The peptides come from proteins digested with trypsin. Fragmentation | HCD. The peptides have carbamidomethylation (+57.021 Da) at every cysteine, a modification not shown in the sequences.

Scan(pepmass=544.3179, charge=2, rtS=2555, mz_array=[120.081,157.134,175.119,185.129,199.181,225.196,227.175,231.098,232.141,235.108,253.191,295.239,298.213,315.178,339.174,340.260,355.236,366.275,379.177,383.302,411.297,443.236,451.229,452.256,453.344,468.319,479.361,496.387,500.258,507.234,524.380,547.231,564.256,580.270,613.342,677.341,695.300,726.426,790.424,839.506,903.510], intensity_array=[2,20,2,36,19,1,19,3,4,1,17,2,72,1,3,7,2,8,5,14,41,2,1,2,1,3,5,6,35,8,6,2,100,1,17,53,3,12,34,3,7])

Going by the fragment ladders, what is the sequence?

Given a precursor m/z of 544.3179 and a charge of 2+, the neutral mass equals 1086.621 Da.

Reading from the C-terminal end, the y series starts at water plus a proton (19.018):
y1 175.119: +156.101 = R
y2 232.141: +57.022 = G
y3 379.177: +147.036 = M(+15.99)
y4 507.234: +128.057 = Q
y5 564.256: +57.022 = G
y6 677.341: +113.085 = L/I
y7 790.424: +113.083 = L/I
y8 903.510: +113.086 = L/I
The whole peptide (MH+) lies 184.12 above the last y ion, matching a gap, perhaps A + L/I

The b series goes from the N-terminus, and its starting value is a proton (1.007):
b2 185.129: +184.122 = a gap, perhaps A + L/I
b3 298.213: +113.084 = L/I
b4 411.297: +113.084 = L/I
b5 524.380: +113.083 = L/I

The steps fix [184.122]LLLGQM(+15.99)GR, where a mass stands for residues that they leave open. Read L as L or I.

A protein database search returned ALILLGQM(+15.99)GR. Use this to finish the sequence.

184.122 = AL (calculated 184.121)
Peptide mass: 1086.622 Da (calculated).

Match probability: 99%
Assignments:
a2: 157.134
y1: 175.119
b2: 185.129
int LI-CO: 199.181
int LI: 227.175
y2: 232.141
b3: 298.213
y3-CH4SO: 315.178
y6²⁺: 339.174
int LIL: 340.260
y3: 379.177
a4: 383.302
b4: 411.297
y4-CH4SO: 443.236
y8²⁺: 452.256
int LILL: 453.344
a5: 496.387
y5-CH4SO: 500.258
y4: 507.234
b5: 524.380
y5-NH3: 547.231
y5: 564.256
y6-CH4SO: 613.342
y6: 677.341
y7-CH4SO: 726.426
y7: 790.424
y8-CH4SO: 839.506
y8: 903.510